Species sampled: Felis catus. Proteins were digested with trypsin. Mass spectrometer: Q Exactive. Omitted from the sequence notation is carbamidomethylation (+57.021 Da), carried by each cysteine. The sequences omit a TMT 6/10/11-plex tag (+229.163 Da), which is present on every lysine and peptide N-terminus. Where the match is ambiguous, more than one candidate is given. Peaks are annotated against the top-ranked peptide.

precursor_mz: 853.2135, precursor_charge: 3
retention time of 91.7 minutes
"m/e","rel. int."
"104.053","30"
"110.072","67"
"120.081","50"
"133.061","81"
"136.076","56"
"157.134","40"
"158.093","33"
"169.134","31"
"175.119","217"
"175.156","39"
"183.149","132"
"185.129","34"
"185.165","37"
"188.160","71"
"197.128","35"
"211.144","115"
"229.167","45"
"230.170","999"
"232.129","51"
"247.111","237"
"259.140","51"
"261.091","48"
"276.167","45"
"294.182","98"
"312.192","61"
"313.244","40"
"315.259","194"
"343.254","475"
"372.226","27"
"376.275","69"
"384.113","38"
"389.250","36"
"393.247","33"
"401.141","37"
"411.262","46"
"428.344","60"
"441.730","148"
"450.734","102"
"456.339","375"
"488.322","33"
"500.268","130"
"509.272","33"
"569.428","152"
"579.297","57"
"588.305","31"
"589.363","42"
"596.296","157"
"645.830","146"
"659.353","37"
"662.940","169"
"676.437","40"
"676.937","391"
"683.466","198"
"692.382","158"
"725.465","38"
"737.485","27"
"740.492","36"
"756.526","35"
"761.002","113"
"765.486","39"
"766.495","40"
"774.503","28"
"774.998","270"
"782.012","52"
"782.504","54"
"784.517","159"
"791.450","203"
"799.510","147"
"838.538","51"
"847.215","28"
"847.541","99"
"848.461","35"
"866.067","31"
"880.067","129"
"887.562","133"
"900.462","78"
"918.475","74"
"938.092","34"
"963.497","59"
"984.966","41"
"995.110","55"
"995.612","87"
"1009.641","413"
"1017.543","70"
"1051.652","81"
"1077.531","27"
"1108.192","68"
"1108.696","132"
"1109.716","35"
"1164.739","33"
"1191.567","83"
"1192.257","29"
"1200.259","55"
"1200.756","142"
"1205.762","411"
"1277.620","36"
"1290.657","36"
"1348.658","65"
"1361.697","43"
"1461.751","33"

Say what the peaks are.
175.119 y1, 276.167 y2, 389.250 y3, 488.322 y4, 589.363 y5, 799.510 y7, 1009.641 y9, 1205.762 y11, 782.012 y12++, 887.562 y14++, 938.092 y15++, 995.110 y16++, 1051.652 y17++, 1108.192 y18++, 343.254 b1, 456.339 b2, 569.428 b3, 683.466 b4, 784.517 b5, 995.612 b7, 676.937 b8++, 725.465 b9++, 774.998 b10++, 880.067 b12++, 1192.257 b18++, 158.093 y1-NH3, 259.140 y2-NH3, 372.226 y3-NH3, 315.259 a1, 428.344 a2, 847.215 precursor-H2O+++, 847.541 precursor-NH3+++, 169.134 int PV-CO, 183.149 int PL-CO, 197.128 int PV, 211.144 int PL, 294.182 int PVP, 312.192 int PIT, 411.262 int PITV, 765.486 int PNKPV, 230.170 whole tag, 1108.696 y18++ isotope

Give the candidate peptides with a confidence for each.
1. LIINTPNKPVPLPITVITR - very strong

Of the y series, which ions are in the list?
y1, y2, y3, y4, y5, y7, y9, y11, y12, y14, y15, y16, y17 and y18.